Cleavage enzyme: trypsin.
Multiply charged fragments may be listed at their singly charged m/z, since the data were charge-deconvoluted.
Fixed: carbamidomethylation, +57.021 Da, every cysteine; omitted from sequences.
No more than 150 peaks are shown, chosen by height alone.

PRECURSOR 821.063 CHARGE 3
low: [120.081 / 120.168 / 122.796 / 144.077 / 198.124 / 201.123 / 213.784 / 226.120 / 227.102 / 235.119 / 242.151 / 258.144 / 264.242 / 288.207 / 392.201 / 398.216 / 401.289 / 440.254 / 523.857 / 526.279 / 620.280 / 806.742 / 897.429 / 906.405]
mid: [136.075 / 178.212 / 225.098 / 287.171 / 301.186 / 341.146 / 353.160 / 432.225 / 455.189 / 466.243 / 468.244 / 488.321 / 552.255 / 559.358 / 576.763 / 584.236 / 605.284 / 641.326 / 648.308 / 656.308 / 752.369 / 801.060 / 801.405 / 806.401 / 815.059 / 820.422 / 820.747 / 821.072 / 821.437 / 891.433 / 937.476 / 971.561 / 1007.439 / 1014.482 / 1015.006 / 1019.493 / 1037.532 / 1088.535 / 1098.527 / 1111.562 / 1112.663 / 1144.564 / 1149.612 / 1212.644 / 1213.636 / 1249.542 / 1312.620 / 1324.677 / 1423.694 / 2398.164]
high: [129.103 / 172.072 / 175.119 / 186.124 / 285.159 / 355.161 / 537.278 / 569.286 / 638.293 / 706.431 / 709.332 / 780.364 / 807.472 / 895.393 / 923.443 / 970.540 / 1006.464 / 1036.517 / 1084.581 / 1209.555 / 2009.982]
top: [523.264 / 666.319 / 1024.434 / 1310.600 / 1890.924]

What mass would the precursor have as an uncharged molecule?
By the relation M = (m/z − 1.00728) × 3, M is 2460.167 Da.

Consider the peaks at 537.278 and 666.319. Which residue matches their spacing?
Spacing 129.041 -> glutamate (E), residue mass 129.043.

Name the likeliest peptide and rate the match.
  HSQIAEPQDNEQNYTFASLLR: 0.99

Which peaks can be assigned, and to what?
y1 175.119, y2 288.207, y3 401.289, y4 488.321, y5 559.358, y6 706.431, y7 807.472, y8 970.540, y9 1084.581, y10 1212.644, b2 225.098, b3 353.160, b4 466.243, b5 537.278, b6 666.319, b8 891.433, b9 1006.464, b11 1249.542, y11-NH3 1324.677, b6-H2O 648.308, precursor-H2O^3 815.059, int PQD 341.146, int EPQ 355.161, int PQDN 455.189, int PQDNE 584.236, imm(F) 120.081, imm(Y) 136.075

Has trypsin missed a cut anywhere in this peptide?
No, none.